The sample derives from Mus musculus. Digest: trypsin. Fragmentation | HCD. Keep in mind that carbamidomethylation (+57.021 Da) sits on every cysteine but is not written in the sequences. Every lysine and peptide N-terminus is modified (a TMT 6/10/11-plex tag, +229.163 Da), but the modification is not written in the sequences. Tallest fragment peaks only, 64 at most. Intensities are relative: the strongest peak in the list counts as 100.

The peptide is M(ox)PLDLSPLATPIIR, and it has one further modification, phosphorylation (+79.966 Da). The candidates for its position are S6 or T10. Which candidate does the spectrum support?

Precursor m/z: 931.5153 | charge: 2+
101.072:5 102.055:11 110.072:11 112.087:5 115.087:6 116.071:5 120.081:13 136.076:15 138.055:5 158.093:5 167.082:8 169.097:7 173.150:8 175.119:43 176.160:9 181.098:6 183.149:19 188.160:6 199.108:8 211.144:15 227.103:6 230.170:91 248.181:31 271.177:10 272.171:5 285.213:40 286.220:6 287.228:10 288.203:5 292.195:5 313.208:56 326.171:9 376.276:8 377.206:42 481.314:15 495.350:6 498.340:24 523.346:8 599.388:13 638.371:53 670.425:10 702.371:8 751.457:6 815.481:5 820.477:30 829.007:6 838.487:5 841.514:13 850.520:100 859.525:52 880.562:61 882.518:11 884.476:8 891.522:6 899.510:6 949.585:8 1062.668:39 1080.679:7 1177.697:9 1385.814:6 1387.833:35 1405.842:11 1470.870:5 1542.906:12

The fragment evidence, y5 at 599.388, y6 at 670.425 and y8 at 880.562, agrees with S6 but not with T10. With the modification at S6, the peptide reads M(ox)PLDLS(ph)PLATPIIR.

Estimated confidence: high
Peak identities: 112.087 = imm(R-NH3), 158.093 = y1-NH3, 175.119 = y1, 230.170 = whole tag, 271.177 = y2-NH3, 288.203 = y2, 326.171 = int. PLD, 377.206 = b1, 481.314 = y4-NH3, 498.340 = y4, 523.346 = b3-CH4SO, 599.388 = y5, 638.371 = b4-CH4SO, 670.425 = y6, 702.371 = b4, 751.457 = b5-CH4SO, 880.562 = y8, 882.518 = parent-H3PO4++, 884.476 = b6-H3PO4, 899.510 = parent-CH4SO++, 949.585 = y9-H3PO4, 1062.668 = y10-H3PO4, 1177.697 = y11-H3PO4, 1387.833 = y13-H3PO4